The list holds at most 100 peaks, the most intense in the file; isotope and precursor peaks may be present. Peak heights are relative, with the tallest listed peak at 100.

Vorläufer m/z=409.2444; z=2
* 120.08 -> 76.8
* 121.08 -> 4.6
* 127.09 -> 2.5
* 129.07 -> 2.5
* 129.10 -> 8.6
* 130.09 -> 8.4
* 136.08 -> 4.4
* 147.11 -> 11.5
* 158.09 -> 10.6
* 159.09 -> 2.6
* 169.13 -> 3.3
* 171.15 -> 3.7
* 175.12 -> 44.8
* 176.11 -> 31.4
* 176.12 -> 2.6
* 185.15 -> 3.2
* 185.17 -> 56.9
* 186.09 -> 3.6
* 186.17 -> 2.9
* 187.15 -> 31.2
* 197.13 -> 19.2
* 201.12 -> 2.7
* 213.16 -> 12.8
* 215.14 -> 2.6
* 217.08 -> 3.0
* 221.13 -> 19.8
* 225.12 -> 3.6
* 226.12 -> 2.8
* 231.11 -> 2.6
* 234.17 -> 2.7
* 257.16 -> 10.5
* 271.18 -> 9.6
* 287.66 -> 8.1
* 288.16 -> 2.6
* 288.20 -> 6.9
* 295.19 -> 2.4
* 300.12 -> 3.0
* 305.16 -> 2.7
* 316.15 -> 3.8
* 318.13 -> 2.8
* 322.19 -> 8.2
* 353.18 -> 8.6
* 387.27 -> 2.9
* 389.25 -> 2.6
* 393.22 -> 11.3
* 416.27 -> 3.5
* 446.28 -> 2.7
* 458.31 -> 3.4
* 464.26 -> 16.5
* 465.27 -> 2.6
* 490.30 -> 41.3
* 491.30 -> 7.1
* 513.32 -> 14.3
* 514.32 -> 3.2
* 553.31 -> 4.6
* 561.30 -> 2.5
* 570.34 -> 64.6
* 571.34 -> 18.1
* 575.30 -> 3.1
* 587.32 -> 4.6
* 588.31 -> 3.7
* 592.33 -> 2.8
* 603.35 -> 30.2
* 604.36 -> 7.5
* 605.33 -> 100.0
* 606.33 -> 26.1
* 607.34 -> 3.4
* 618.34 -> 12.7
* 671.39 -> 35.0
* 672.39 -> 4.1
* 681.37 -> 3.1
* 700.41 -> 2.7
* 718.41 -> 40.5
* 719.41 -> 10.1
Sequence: VLDTTLR
Est. probability: 99%
Not ruled out: nothing close
Modifications: none | Chemical formula: C35H64N10O12 | Mass error: +4.6 ppm | Cleavages seen: 6 of 6 | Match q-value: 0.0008 | Neutral mass: 816.474 Da | Order taken from the database: none
Peak assignments: 158.09 -> y1-NH3, 175.12 -> y1, 176.12 -> y1 iso1, 185.17 -> a2, 186.17 -> a2 iso1, 213.16 -> b2, 271.18 -> y2-NH3, 288.20 -> y2, 300.12 -> internal-DTT-H2O, 318.13 -> internal-DTT, 389.25 -> y3, 490.30 -> y4, 491.30 -> y4 iso1, 587.32 -> y5-H2O, 605.33 -> y5, 606.33 -> y5 iso1, 607.34 -> y5 iso2, 700.41 -> y6-H2O, 718.41 -> y6, 719.41 -> y6 iso1

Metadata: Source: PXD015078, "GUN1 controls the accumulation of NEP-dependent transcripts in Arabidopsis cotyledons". The analysed material came from Arabidopsis thaliana. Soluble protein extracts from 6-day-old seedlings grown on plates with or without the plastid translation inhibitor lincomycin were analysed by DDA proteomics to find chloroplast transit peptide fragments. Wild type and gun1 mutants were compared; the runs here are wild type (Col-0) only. Digested with trypsin. Instrument | Q Exactive.